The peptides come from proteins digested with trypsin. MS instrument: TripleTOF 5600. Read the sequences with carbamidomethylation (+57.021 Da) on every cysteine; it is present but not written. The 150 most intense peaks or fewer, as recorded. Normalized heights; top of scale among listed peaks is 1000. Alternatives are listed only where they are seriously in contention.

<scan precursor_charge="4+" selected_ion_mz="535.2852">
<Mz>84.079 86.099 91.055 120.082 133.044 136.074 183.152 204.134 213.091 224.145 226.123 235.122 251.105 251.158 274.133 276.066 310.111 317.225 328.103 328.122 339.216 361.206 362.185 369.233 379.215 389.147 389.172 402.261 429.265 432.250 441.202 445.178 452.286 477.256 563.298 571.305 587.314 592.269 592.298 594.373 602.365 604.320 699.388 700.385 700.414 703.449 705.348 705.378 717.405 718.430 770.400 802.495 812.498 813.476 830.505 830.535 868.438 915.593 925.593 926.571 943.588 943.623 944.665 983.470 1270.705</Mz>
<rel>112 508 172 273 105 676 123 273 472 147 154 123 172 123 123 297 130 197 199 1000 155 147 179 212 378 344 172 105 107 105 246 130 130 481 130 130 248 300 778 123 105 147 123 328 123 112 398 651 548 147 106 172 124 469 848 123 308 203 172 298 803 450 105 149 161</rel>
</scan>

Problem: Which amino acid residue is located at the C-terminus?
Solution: The residue is lysine (K).

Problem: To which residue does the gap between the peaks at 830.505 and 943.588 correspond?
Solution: The residue matching the gap of 113.083 is leucine or isoleucine (L/I), residue mass 113.084.

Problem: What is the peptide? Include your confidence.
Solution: QLHPQLLLPDDYLDCLGK
Posterior probability: 99%
Could also be: n/a

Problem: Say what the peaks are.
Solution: y2 +GK 204.134; y3 +L 317.225; y4 +C 477.256; y5 +D 592.269; y6 +L 705.378; y7 +Y 868.438; y8 +D 983.470; b3 +QLH 379.215; b5 +PQ 604.320; b6 +L 717.405; b7 +L 830.505; b8 +L 943.588; b11 +PDD 1270.705; b2-H2O 224.145; b3-H2O 361.206; b3-NH3 362.185; b5-NH3 587.314; b6-H2O 699.388; b6-NH3 700.385; b7-H2O 812.498; b7-NH3 813.476; b8-H2O 925.593; b8-NH3 926.571; a8 915.593; internal PDD 328.122; internal LPDD 441.202; imm L/I 86.099; imm C(cam) 133.044; imm Y 136.074

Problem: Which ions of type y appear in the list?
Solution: y2, y3, y4, y5, y6, y7 and y8.